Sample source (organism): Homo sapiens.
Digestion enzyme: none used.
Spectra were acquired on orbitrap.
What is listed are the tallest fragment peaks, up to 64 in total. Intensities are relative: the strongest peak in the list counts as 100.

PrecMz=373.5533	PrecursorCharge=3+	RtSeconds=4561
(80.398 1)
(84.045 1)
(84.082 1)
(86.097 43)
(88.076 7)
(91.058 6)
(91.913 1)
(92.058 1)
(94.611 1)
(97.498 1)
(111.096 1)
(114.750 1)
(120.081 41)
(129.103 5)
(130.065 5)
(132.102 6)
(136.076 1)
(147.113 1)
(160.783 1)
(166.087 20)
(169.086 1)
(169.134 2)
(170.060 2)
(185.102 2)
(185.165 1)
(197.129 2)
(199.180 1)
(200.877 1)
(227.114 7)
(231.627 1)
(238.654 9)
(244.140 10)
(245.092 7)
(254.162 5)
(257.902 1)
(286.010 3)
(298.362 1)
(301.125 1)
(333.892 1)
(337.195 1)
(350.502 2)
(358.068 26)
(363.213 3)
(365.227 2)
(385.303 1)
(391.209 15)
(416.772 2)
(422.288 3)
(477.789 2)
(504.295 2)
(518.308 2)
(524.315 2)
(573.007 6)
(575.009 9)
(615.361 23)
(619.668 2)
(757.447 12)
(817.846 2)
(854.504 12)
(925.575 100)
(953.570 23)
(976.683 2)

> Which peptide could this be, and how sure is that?
  SRFLPRPVF (99%)

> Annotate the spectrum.
a8: 925.575
imm L/I: 86.097
imm F: 120.081
y5: 615.361
b8: 953.570
y1: 166.087
b3: 391.209
b6: 757.447
b7: 854.504
b2: 244.140
b2-NH3: 227.114
PR internal: 254.162
a3: 363.213
b4: 504.295
PV internal: 197.129
PV-CO internal: 169.134
y4: 518.308

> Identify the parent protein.
Glutathione S-transferase Mu 1 (GSTM1, P09488), residues 201 to 209 (not unique: other genes encoding it, 1).